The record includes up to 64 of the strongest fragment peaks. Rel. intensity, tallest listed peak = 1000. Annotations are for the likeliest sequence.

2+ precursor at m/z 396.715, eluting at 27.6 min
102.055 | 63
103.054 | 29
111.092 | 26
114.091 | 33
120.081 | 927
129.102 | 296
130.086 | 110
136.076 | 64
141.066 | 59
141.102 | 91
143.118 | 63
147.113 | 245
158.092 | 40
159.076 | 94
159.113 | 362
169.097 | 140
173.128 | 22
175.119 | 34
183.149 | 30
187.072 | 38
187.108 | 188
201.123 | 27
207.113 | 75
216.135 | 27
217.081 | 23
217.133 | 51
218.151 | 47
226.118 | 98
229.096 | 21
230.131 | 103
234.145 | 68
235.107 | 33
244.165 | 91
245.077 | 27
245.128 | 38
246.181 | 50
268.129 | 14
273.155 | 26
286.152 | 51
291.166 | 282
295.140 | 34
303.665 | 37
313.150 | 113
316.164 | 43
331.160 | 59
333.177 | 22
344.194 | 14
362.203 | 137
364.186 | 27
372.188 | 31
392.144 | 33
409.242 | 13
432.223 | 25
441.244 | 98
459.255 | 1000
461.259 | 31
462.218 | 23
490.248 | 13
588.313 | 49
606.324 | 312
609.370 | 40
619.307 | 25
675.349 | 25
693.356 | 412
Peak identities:
147.113	y1
234.145	y2
291.166	y3
362.203	y4
459.255	y5
230.131	y5 2+
606.324	y6
303.665	y6 2+
693.356	y7
187.108	b2
129.102	y1-H2O
130.086	y1-NH3
216.135	y2-H2O
273.155	y3-H2O
344.194	y4-H2O
441.244	y5-H2O
588.313	y6-H2O
675.349	y7-H2O
169.097	b2-H2O
316.164	b3-H2O
159.113	a2
207.113	int. SF-CO
217.133	int. FP-CO
226.118	int. PAG
235.107	int. SF
245.128	int. FP
313.150	int. PAGS
120.081	immonium F
Sequence: VSFPAGSK, high, 99%
Elemental formula: C36H57N9O11; Share of listed intensity explained: 79%; Backbone bonds with an ion: 7 of 7; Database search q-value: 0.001; From protein: FAS1 domain-containing protein (D9Q98_008150, A0A9D4YST7); Order not fixed by the main ion series: none

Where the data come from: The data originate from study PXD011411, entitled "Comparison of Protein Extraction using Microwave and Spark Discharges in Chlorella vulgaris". The material is from Chlorella vulgaris. Sample conditions: material: whole cells; treatment: spark discharge; extract: pellet; time: directly processed. Proteolysis: trypsin. MS2 spectra: HCD, acquired on Q Exactive.